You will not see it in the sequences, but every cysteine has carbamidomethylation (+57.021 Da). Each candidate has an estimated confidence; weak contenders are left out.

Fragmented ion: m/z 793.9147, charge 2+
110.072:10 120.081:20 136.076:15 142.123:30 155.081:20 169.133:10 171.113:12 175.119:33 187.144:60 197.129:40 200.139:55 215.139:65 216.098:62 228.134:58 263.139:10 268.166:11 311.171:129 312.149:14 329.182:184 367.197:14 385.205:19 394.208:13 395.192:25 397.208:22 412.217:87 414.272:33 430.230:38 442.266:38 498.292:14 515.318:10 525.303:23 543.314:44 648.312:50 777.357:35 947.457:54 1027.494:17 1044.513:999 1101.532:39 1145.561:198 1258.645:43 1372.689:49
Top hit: ITNLTPGIEYYFR 99%
Modified residues: none; Calculated monoisotopic mass: 1585.8140 Da; Precursor error: +0.5 ppm; Explained intensity: 89%; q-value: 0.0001; From protein: Titin isoform X1 (ttn.2, A0AC58GHF7); Position in protein: 17457-17469
Fragment assignments: 120.081 (imm(F)); 136.076 (imm(Y)); 155.081 (PG internal); 171.113 (GI internal); 175.119 (y1); 187.144 (a2); 197.129 (b2-18); 200.139 (NL-28 internal); 215.139 (b2); 216.098 (TN internal); 228.134 (NL internal); 268.166 (PGI internal); 311.171 (b3-18); 329.182 (b3); 397.208 (PGIE internal); 414.272 (a4); 430.230 (TNLT internal); 442.266 (b4); 515.318 (a5); 525.303 (b5-18); 543.314 (b5); 648.312 (y4); 777.357 (y5); 947.457 (y7); 1027.494 (y8-17); 1044.513 (y8); 1145.561 (y9); 1258.645 (y10); 1372.689 (y11)

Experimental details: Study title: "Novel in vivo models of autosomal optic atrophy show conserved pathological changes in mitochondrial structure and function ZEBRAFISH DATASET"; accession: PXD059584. This one is from Danio rerio. Sample conditions: material: larval heads. Proteins were cut into peptides with trypsin. Instrument: Q Exactive. Where isotope peaks gave a fragment's charge, it was converted to its singly charged m/z.